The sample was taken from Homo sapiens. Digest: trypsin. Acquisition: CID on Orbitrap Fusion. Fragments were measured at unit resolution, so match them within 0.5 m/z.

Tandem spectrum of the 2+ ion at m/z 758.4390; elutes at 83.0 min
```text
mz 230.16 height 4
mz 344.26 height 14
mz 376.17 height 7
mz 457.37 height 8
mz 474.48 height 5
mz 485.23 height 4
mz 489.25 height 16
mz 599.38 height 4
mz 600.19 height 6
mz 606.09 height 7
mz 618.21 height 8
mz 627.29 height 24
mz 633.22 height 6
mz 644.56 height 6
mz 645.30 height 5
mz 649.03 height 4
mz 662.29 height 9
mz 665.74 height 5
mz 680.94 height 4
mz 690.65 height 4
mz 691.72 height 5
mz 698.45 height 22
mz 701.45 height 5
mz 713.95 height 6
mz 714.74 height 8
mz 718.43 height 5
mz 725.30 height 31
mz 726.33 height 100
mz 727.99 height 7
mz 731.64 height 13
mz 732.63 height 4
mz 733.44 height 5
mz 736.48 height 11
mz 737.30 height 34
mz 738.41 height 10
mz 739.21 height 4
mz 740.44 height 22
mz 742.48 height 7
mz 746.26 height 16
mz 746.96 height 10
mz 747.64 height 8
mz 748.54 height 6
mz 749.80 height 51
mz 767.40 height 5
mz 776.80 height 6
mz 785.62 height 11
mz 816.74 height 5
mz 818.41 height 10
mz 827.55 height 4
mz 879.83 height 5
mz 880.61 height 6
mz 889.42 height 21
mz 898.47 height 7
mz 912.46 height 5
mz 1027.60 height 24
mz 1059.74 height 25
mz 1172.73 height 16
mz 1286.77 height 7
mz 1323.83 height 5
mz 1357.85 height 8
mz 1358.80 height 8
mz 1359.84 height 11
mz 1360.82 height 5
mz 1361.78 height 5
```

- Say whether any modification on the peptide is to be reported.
  Yes. Reportable: a TMT 6/10/11-plex tag on the N-terminus and acetylation on K3.

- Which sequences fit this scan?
  [TMT6plex]-NLK[Acetyl]ASLENSLR
Est. probability: 99%

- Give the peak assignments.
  {"b1": 344.26, "b2": 457.37, "y4": 489.25, "a3": 599.38, "y5-H2O": 600.19, "y5": 618.21, "b3": 627.29, "b4": 698.45, "y6": 731.64, "y6 iso1": 732.63, "prec-H2O 2+": 749.80, "b5-H2O": 767.40, "b5": 785.62, "y7": 818.41, "b6-H2O": 880.61, "y8": 889.42, "b6": 898.47, "b7": 1027.60, "y9": 1059.74, "y10": 1172.73, "b10-H2O": 1323.83}

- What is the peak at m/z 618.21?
  The peak at m/z 618.21 is y5: the last 5 residues (ENSLR), charge 1+.

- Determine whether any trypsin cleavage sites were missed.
  No missed sites.